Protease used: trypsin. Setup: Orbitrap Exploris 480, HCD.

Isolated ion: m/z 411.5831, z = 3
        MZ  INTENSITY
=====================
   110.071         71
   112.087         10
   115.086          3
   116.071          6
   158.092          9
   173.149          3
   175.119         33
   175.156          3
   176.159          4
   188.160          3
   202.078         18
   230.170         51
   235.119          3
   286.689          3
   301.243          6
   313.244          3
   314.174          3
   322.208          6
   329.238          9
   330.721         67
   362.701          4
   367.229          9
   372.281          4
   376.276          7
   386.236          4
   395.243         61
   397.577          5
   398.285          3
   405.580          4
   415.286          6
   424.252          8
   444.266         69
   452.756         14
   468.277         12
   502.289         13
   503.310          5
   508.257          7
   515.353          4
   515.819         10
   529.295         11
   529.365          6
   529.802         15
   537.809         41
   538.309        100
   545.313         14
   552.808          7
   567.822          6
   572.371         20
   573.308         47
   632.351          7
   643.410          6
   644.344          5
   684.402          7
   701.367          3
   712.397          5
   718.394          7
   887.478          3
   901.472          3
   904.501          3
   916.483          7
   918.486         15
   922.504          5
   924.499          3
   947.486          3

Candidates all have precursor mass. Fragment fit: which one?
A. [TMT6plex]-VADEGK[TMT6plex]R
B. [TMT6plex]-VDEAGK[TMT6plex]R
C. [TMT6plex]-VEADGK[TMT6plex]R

Answer: B
Matched b and y ions by option: 6 for A, 10 for B and 6 for C.

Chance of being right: 0.99
Fragment annotation: immonium R-NH3 112.087, y1-NH3 158.092, y1 175.119, whole tag 230.170, y3-NH3^2 286.689, a1 301.243, y4-NH3^2 322.208, b1 329.238, y4^2 330.721, y5-H2O^2 386.236, y5^2 395.243, p-H2O^3 405.580, int. GK[TMT6plex] 415.286, b2 444.266, y6^2 452.756, y2-NH3 515.353, a3 545.313, y3-NH3 572.371, b3 573.308, y4-NH3 643.410, b4 644.344, b5 701.367, y6-NH3 887.478, y6 904.501